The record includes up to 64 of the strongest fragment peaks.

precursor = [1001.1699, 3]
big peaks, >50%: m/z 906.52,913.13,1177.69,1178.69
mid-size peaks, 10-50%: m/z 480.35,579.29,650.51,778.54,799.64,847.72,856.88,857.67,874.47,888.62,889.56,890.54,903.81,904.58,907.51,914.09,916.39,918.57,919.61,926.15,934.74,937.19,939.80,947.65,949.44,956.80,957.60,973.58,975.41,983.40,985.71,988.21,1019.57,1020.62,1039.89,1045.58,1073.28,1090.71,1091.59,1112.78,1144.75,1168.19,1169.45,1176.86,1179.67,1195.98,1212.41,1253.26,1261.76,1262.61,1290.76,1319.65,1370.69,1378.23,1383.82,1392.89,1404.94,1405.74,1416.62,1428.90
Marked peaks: y4 = 480.35, y5 = 579.29, y6 = 650.51, y7 = 778.54, b15(2+) = 799.64, y8-NH3 = 889.56, y8-NH3 M+1 = 890.54, y8 = 906.52, y8 M+1 = 907.51, b17(2+) = 913.13, b9 = 918.57, b9 M+1 = 919.61, b18-H2O(2+) = 947.65, b18(2+) = 956.80, y9 = 1019.57, y9 M+1 = 1020.62, b20-H2O(2+) = 1039.89, y10 = 1090.71, y10 M+1 = 1091.59, b21(2+) = 1112.78, y21(2+) = 1144.75, b22(2+) = 1176.86, y11 = 1177.69, y11 M+1 = 1178.69, b23(2+) = 1212.41, b24(2+) = 1261.76, y12 = 1290.76, b13 = 1370.69, b26-H2O(2+) = 1383.82, b26(2+) = 1392.89, y13 = 1404.94, y26(2+) = 1416.62
Best candidate: AVKGEQTGFSYSDNLNISAIQQAVDFAK (0.99)
Monoisotopic mass: 3000.4829 Da; Precursor mass error: +1.7 ppm; Explained intensity: 63%; Measured neutral mass: 3000.488 Da

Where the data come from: Species in the dataset: Bathymodiolus thermophilus and Bathymodiolus azoricus. Sample conditions: material: gill tissue. The digest was prepared with trypsin. Low-resolution MS/MS; allow 0.5 m/z on fragment masses.